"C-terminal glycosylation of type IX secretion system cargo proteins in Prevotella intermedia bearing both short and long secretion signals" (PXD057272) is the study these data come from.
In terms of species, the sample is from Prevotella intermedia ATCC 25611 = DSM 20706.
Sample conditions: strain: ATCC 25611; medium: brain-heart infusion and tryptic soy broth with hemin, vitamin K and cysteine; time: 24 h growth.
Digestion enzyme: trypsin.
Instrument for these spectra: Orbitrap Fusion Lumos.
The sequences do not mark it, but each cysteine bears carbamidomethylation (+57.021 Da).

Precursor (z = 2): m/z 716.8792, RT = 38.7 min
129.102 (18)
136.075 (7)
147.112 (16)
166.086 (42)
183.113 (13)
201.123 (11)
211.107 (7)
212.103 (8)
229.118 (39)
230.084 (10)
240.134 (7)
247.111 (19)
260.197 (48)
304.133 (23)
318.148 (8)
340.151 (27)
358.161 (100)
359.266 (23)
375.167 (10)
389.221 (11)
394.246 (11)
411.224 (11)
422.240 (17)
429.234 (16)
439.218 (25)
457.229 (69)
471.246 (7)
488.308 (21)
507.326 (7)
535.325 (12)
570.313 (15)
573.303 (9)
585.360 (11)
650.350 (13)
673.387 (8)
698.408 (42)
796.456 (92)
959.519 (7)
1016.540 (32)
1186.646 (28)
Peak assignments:
ion	m/z
y(1)-H2O	129.102
Y immonium	136.075
y(1)	147.112
b(2)-CH4SO	183.113
internal PGG	212.103
b(3)-CH4SO	240.134
b(2)	247.111
b(3)	304.133
internal M[Oxidation]GL	318.148
internal M[Oxidation]GLG	375.167
internal PGGPI	422.240
y(4)	488.308
internal PGGPII	535.325
b(6)-CH4SO	573.303
y(5)	585.360
y(8)	796.456
y(9)	959.519
y(10)	1016.540
y(12)	1186.646
Call: VM[Oxidation]GLGYPGGPIIDK (confidence 98%)
Monoisotopic mass: 1431.7432 Da; Matched intensity: 40%; Cleavages seen: 8 of 13; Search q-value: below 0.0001; Organism: Prevotella intermedia; Measured neutral mass: 1431.744 Da